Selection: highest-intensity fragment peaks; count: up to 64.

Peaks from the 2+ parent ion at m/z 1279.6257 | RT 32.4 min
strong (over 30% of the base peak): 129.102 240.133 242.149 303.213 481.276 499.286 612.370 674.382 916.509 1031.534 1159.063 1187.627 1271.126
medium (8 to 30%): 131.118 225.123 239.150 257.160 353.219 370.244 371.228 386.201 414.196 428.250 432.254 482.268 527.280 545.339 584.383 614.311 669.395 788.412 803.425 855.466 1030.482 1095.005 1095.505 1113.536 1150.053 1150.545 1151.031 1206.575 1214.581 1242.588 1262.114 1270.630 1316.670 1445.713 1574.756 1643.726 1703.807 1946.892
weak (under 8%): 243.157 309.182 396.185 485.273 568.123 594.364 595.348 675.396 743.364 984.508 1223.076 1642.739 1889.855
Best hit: IQKELGGEEEEEGVDLEELERK, 0.99
Molecular formula: C107H176N28O44 | Error: -1.0 ppm | Backbone bonds with an ion: 19 of 21 | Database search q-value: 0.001 | Measured neutral mass: 2557.237 Da | Order taken from the database: G7-E8, G13-V14
Peak assignments: 303.213 is y2, 432.254 is y3, 545.339 is y4, 674.382 is y5, 803.425 is y6, 916.509 is y7, 1031.534 is y8, 1187.627 is y10, 1316.670 is y11, 1445.713 is y12, 1574.756 is y13, 1703.807 is y14, 1889.855 is y16, 1946.892 is y17, 1030.482 is y18 2+, 1095.005 is y19 2+, 1159.063 is y20 2+, 1223.076 is y21 2+, 242.149 is b2, 370.244 is b3, 499.286 is b4, 612.370 is b5, 669.395 is b6, 855.466 is b8, 984.508 is b9, 1113.536 is b10, 1242.588 is b11, 1642.739 is b15, 1206.575 is b21 2+, 129.102 is y1-H2O, 1150.053 is y20-H2O 2+, 1150.545 is y20-NH3 2+, 1214.581 is y21-NH3 2+, 225.123 is b2-NH3, 353.219 is b3-NH3, 481.276 is b4-H2O, 482.268 is b4-NH3, 594.364 is b5-H2O, 595.348 is b5-NH3, 1270.630 is parent-H2O 2+, 1271.126 is parent-NH3 2+, 257.160 is internal QK, 371.228 is internal KEL, 386.201 is internal QKE, 428.250 is internal KELG, 1095.505 is y19 2+ 13C

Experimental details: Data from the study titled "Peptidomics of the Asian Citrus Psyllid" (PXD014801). The sample under study is from Diaphorina citri. The peptides were measured without protease digestion. Tandem mass spectra were obtained on Orbitrap Fusion Lumos.